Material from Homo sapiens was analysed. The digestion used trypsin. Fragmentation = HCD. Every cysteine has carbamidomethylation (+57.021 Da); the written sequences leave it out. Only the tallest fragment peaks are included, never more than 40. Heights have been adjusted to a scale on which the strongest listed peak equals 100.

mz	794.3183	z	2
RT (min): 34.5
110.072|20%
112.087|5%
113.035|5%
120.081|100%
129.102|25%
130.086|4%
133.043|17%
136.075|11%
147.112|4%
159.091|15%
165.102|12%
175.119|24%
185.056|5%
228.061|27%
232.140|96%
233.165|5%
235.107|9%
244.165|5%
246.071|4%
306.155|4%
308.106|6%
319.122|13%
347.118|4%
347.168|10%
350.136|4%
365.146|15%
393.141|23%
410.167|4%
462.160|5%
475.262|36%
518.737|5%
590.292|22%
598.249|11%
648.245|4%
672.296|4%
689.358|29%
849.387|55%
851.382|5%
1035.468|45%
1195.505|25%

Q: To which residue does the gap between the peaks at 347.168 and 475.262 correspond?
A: The peaks are 128.094 apart, matching lysine (K) with residue mass 128.095.

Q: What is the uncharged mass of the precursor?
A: First m/z − 1.00728, then × 2: 1586.622 Da.

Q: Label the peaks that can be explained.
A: 175.119 [y1]; 232.140 [y2]; 347.168 [y3]; 475.262 [y4]; 590.292 [y5]; 689.358 [y6]; 849.387 [y7]; 1035.468 [y8]; 1195.505 [y9]; 598.249 [y9++]; 246.071 [b2]; 393.141 [b3]; 228.061 [b2-H2O]; 365.146 [a3]; 308.106 [internal FC]; 319.122 [internal CW-CO]; 347.118 [internal CW]; 112.087 [Imm-R-NH3]; 120.081 [Imm-F]; 133.043 [Imm-C(cam)]; 159.091 [Imm-W]

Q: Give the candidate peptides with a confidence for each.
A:
* [+43.0058]-SDFCWCVDKDGR (confidence 99%)